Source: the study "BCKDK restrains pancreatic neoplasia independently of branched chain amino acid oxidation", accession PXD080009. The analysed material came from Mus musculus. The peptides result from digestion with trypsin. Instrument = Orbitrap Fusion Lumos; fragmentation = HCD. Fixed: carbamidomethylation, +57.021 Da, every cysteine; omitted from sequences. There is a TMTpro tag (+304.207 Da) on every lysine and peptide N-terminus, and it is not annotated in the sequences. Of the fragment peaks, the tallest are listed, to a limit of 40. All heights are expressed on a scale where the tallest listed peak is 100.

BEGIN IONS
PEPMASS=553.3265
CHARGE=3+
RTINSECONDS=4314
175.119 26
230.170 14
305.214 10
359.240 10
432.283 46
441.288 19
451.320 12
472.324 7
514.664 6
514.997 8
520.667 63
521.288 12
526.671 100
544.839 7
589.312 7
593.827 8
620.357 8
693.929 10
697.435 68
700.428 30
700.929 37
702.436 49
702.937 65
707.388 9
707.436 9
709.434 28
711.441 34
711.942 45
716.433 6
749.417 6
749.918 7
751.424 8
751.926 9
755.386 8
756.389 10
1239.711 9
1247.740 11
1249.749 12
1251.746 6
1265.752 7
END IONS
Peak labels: 175.12: y1; 305.21: intact tag; 359.24: y3; 432.28: b3-98(2+); 472.32: y4; 520.67: p-98(3+); 521.29: b4-17(2+); 544.84: b5-98(2+); 593.83: b5(2+); 697.44: y6
Assignment: GKS(ph)PQLALR
Posterior probability: 99%
PTMs: phosphorylation on S3; Elemental formula: C58[13C]14H127N16[15N]4O21P; Precursor mass error: +0.2 ppm; Bond coverage: 4 of 8; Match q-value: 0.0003; Observed mass: 1656.958 Da; Order not fixed by the main ion series: G1-S3, P4-Q5, A7-L8